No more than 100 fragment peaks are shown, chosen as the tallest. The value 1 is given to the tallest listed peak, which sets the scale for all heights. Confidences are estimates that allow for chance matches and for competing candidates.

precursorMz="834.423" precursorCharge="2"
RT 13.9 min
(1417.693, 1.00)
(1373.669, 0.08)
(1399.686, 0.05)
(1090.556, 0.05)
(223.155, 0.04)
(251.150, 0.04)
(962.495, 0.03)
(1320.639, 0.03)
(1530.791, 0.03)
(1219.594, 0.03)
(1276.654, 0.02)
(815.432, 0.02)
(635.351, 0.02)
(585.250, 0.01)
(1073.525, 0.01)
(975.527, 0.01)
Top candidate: HLPTEQEPTPTVYR, 99%
Molecular formula: C74H114N20O24; Calculated mass: 1666.8315 Da; Bond coverage: 7 of 13; Neutral mass: 1666.831 Da
Annotated peaks: 1417.693 y12 | 1399.686 y12-H2O | 1090.556 y9 | 223.155 a2 | 251.150 b2 | 962.495 y8 | 1320.639 y11 | 1530.791 y13 | 1219.594 y10 | 635.351 y5 | 585.250 internal PTEQE | 1073.525 y9-NH3

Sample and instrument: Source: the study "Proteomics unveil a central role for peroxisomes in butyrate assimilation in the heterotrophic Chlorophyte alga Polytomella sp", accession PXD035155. The sample derives from Polytomella sp. SAG 198.80. For digestion, trypsin was used. Instrument used: Q Exactive HF.